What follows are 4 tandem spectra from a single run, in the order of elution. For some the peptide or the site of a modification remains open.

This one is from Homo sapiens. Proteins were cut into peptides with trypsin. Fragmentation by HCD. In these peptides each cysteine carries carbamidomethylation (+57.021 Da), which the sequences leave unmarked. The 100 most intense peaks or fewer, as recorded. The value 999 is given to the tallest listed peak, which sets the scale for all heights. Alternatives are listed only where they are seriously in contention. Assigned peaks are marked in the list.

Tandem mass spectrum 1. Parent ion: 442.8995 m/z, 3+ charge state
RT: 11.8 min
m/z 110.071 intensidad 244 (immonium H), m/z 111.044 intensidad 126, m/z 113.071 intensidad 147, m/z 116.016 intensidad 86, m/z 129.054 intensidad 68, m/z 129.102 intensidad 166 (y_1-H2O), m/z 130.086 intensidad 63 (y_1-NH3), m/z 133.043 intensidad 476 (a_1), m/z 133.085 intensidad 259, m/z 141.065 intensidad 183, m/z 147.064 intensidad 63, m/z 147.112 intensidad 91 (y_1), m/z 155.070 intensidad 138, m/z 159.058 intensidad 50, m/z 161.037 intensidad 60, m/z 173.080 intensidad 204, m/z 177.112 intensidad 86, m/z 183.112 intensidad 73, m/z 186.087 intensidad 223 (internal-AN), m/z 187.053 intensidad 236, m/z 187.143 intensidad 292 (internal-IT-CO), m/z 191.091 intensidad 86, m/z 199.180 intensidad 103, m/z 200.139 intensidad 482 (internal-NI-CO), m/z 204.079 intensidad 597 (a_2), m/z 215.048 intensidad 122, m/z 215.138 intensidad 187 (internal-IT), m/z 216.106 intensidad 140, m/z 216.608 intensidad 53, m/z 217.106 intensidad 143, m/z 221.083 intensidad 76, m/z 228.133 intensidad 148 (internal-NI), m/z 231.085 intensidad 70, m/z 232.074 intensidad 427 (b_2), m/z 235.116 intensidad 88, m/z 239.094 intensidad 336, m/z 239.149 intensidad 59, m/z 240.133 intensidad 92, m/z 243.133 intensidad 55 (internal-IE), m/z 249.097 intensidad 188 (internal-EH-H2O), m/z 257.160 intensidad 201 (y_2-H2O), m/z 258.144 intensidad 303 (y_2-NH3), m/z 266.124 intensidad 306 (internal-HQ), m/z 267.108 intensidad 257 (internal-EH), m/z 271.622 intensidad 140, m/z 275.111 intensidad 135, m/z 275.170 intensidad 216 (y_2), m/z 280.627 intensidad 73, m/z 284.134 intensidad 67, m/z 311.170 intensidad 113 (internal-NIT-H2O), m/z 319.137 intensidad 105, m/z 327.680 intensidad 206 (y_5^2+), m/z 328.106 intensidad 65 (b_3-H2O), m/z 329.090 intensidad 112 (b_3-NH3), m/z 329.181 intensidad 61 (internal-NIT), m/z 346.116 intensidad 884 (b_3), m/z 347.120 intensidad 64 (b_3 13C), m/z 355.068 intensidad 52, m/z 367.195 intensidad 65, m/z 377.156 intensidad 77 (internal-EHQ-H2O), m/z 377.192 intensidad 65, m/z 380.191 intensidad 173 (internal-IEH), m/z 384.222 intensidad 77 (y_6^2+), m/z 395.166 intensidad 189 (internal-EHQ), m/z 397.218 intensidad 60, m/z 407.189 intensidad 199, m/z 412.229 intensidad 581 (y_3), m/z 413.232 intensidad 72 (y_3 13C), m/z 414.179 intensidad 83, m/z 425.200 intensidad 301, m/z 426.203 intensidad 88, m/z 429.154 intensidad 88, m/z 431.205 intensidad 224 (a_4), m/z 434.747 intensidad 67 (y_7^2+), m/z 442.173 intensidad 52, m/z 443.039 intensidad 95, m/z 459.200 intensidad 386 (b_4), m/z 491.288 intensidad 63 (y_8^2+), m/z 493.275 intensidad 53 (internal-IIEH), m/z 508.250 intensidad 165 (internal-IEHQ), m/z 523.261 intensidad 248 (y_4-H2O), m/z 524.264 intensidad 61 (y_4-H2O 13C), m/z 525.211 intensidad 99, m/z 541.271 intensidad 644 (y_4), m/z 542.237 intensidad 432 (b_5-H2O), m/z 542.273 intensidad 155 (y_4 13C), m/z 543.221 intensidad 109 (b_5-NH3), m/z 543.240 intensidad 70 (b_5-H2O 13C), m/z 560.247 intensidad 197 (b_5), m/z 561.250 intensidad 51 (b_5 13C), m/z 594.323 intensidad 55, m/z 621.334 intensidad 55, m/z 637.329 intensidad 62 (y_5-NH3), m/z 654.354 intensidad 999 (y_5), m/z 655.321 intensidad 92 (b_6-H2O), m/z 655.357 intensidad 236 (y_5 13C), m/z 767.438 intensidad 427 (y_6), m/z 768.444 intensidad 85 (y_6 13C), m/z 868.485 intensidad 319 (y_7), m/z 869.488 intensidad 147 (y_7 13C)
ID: CANITIIEHQK, firm
Protein match: Kallikrein-11 (KLK11, Q9UBX7); Residues: 195-205; Organism: Homo sapiens; Order not fixed by the main ion series: C1-A2

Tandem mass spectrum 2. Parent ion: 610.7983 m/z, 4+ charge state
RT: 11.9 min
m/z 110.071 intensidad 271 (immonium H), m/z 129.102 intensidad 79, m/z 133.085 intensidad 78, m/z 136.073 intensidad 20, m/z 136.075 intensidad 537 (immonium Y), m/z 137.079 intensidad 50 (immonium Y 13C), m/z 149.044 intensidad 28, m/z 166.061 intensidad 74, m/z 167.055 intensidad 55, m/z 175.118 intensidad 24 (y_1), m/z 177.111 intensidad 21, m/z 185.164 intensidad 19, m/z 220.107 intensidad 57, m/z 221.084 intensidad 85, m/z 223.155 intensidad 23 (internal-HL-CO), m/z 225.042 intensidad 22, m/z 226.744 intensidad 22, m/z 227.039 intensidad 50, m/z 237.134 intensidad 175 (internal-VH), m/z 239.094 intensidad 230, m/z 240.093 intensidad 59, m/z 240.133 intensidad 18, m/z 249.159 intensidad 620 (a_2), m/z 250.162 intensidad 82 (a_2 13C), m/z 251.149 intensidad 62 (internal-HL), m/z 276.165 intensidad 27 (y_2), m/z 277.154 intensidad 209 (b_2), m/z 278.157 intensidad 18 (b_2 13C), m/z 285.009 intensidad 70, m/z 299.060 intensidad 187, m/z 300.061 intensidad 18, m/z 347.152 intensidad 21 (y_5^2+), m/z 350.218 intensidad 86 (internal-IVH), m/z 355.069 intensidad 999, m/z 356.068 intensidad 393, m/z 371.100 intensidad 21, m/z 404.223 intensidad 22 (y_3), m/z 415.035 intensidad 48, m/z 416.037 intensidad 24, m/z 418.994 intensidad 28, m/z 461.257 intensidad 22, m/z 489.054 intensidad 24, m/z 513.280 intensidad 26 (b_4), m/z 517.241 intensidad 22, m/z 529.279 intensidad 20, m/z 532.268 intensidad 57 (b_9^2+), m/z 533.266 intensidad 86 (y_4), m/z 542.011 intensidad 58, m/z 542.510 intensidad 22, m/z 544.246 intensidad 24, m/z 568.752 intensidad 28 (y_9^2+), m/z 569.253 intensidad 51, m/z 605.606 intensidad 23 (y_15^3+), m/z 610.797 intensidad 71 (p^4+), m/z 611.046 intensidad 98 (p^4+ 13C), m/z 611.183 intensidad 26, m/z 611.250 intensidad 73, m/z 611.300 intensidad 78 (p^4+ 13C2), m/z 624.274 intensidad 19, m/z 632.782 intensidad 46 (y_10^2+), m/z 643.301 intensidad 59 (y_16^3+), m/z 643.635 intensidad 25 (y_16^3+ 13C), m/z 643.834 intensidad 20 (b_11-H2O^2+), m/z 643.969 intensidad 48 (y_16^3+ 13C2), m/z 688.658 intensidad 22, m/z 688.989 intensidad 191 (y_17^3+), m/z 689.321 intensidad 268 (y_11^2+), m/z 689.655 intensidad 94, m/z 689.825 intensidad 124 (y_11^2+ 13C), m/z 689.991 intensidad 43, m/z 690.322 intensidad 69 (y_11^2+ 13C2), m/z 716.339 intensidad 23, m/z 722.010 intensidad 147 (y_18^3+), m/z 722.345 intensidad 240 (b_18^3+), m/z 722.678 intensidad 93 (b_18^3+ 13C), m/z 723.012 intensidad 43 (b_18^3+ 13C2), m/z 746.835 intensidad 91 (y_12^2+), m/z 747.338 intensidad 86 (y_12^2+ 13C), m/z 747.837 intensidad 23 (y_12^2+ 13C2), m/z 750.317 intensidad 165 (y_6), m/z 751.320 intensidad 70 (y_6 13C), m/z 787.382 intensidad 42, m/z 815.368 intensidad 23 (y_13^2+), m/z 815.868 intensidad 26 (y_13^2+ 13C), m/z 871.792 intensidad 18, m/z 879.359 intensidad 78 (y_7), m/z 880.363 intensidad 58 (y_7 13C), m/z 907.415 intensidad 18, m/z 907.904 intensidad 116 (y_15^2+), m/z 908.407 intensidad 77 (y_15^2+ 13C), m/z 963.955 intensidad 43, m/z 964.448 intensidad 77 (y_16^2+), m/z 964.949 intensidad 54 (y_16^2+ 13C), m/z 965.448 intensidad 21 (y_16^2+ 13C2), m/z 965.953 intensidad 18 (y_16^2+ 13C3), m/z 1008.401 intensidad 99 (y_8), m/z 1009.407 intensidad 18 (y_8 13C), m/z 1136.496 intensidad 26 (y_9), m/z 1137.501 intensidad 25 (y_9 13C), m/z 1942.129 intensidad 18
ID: YIVHLGQHN[Deamidated]LQKEEGCEQTR, good
Protein match: Kallikrein-11 (KLK11, Q9UBX7); Residues: 100-119; Organism: Homo sapiens; Order not fixed by the main ion series: Y1-I2, G6-Q7

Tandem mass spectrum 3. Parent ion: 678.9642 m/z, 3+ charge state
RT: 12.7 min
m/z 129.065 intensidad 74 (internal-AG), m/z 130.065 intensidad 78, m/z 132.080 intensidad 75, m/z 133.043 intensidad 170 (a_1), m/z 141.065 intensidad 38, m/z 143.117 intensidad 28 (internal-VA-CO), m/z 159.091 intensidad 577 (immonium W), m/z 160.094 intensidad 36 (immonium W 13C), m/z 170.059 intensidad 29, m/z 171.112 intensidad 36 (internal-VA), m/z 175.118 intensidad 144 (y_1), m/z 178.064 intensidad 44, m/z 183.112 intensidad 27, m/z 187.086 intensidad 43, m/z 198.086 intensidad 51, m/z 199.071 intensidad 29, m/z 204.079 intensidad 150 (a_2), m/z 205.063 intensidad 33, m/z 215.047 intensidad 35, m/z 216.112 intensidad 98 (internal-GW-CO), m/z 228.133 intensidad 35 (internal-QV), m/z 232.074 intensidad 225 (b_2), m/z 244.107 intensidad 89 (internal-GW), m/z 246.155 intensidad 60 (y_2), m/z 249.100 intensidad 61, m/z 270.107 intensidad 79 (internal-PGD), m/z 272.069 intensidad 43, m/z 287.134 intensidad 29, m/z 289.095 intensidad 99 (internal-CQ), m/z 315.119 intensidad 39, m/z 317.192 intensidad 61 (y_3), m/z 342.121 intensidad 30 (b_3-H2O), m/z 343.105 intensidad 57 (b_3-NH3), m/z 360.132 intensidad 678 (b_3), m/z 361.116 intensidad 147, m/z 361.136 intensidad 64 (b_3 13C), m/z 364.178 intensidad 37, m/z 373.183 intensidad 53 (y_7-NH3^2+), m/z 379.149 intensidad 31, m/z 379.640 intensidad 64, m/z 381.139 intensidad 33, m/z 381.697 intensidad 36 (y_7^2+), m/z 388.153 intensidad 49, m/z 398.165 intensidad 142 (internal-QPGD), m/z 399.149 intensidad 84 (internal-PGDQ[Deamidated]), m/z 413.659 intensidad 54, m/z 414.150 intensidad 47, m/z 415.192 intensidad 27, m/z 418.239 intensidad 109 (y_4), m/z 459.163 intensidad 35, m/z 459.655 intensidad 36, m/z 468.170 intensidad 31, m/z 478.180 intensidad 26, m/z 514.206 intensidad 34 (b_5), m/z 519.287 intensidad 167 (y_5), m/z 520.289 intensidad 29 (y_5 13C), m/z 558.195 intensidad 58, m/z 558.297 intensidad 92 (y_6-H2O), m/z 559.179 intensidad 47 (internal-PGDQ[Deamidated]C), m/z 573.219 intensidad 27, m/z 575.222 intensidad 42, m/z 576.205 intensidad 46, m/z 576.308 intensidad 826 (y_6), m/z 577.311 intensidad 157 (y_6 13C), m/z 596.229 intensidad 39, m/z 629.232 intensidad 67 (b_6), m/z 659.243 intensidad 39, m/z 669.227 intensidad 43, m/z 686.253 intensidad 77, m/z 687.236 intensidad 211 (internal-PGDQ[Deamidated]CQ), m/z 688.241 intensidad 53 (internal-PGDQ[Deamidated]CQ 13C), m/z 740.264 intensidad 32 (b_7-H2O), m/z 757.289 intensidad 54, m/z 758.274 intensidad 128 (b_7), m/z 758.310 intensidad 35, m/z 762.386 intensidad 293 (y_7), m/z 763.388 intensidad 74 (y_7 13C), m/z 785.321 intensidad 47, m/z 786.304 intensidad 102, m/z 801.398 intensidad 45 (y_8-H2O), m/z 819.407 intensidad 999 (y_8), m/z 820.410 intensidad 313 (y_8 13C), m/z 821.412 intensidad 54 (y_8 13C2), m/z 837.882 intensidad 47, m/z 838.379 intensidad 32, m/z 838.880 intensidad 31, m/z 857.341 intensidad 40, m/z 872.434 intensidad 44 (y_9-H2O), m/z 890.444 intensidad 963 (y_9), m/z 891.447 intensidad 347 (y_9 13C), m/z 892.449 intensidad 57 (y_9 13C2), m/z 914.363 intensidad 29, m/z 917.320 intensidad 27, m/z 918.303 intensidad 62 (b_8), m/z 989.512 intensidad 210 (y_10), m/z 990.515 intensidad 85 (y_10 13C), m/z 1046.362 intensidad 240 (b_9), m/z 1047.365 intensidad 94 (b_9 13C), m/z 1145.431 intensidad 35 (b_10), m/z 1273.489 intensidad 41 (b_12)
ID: CAQPGDQ[Deamidated]CQVAGWGTTAAR, good / CAQPGDQCQ[Deamidated]VAGWGTTAAR, speculative
These differ only in where the modification sits.
Protein match: Kallikrein-10 (KLK10, O43240); Residues: 162-180; Organism: Homo sapiens; Order not fixed by the main ion series: C1-A2, P4-G5

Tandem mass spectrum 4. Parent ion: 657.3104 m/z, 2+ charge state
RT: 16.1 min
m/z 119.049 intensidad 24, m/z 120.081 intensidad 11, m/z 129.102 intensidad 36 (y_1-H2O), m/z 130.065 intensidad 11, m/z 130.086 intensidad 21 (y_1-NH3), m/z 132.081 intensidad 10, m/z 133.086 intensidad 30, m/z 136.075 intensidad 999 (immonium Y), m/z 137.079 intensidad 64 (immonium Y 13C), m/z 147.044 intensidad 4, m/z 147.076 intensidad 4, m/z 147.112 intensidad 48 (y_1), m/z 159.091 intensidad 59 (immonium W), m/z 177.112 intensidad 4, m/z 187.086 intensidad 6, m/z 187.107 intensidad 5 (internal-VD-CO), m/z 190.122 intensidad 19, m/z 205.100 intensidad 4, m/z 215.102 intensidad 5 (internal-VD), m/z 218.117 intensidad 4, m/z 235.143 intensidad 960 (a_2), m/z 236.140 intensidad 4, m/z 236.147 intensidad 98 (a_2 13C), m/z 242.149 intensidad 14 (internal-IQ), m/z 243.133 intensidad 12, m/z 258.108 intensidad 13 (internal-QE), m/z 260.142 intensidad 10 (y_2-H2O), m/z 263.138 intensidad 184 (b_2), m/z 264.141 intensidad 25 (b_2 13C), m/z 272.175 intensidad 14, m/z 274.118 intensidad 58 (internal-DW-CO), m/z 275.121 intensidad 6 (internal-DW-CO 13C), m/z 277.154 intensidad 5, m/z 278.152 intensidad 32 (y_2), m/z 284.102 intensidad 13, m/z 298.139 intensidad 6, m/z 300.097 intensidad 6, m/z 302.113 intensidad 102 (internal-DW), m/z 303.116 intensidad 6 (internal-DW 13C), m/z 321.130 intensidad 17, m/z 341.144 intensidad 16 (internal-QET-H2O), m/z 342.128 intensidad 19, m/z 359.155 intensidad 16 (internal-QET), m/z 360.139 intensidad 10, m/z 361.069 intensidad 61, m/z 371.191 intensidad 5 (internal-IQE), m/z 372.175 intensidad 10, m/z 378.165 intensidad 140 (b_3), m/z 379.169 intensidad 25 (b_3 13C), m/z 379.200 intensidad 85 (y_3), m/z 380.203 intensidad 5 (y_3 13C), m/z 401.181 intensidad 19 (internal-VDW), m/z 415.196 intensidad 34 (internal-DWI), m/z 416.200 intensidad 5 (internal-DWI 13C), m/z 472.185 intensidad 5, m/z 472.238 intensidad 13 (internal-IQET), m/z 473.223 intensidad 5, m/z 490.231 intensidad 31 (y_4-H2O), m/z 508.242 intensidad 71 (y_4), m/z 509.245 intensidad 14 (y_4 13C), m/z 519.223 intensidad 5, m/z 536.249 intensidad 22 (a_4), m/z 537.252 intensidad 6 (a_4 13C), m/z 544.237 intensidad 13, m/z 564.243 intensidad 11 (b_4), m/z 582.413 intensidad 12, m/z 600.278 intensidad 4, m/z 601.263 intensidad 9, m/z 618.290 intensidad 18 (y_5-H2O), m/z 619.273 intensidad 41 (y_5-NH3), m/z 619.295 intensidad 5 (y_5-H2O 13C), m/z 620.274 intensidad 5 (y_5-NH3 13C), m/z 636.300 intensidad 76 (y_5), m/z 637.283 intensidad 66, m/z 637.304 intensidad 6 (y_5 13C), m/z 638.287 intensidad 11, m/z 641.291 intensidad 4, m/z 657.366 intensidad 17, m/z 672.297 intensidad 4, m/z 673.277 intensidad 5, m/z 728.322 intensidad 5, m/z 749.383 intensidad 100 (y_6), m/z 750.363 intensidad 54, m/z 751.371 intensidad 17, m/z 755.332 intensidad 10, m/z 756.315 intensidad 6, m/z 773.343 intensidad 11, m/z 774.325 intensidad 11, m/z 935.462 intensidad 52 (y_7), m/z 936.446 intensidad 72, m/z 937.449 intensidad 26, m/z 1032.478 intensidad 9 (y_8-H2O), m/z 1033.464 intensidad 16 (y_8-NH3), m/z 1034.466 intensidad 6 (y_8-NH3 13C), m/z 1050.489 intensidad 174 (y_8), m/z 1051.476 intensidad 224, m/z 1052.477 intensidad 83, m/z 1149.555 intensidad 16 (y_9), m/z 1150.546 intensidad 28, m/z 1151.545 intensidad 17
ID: YVDWIQETMK with an M+1 precursor, fair / YVDWIQ[Deamidated]ETMK, speculative
The extra dalton could be deamidation or an isotope peak.
Protein match: Kallikrein-11 (KLK11, Q9UBX7); Residues: 271-280; Organism: Homo sapiens